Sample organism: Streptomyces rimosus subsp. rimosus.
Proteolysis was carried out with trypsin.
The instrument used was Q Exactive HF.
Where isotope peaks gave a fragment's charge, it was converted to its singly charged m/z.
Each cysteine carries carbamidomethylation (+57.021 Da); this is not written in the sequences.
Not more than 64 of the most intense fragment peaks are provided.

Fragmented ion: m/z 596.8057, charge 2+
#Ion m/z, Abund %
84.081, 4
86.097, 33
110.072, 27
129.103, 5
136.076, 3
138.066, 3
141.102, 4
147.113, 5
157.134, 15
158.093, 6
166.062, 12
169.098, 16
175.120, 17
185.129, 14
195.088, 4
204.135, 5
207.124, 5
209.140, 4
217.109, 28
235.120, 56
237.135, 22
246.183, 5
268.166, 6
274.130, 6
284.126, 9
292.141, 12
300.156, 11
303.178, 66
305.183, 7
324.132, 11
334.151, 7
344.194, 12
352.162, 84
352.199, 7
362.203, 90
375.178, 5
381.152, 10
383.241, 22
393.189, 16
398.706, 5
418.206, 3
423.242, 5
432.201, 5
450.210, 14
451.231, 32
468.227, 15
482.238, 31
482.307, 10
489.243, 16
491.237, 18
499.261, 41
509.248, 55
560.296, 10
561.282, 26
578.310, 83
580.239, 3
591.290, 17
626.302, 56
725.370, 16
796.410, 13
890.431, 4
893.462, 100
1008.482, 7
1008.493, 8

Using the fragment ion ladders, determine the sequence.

The precursor, m/z 596.8057 with charge state 2+, has neutral mass 1191.597 Da.

Starting from water plus a proton (19.018), the y series reads from the C-terminus:
y1 175.120: +156.102 = R
y2 303.178: +128.058 = Q
y3 418.206: +115.028 = D
y4 489.243: +71.037 = A
y5 626.302: +137.059 = H
y6 725.370: +99.068 = V
y7 796.410: +71.040 = A
y8 893.462: +97.052 = P
y9 1008.482: +115.020 = D
Delta (MH+ - last y): 184.12 = a mass that would fit A + L/I

Stepping through the b ions from the N-terminus, beginning from a proton (1.007):
b2 185.129: +184.122 = a mass that would fit A + L/I
b3 300.156: +115.027 = D
b? 890.431: +590.275 = unidentified residues
From the last b ion up to MH+ less water: 284.16 = a mass that would fit Q + R

These steps get as far as (184.122 Da)DPAVHADQR, leaving the gaps open.

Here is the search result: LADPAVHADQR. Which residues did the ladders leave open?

184.122 Da is LA, whose residues add up to 184.121.
Its calculated mass is 1191.600 Da, and the precursor gives 1191.597.

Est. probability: 0.99
Ions assigned:
mz,ion
86.097,Imm-L/I
110.072,Imm-H
157.134,a2
158.093,y1-NH3
175.120,y1
185.129,b2
268.166,internal-PAV
284.126,internal-ADP
300.156,b3
303.178,y2
324.132,internal-HAD
398.706,y7^2
418.206,y3
489.243,y4
591.290,internal-PAVHAD
626.302,y5
725.370,y6
796.410,y7
890.431,b9
893.462,y8
1008.482,y9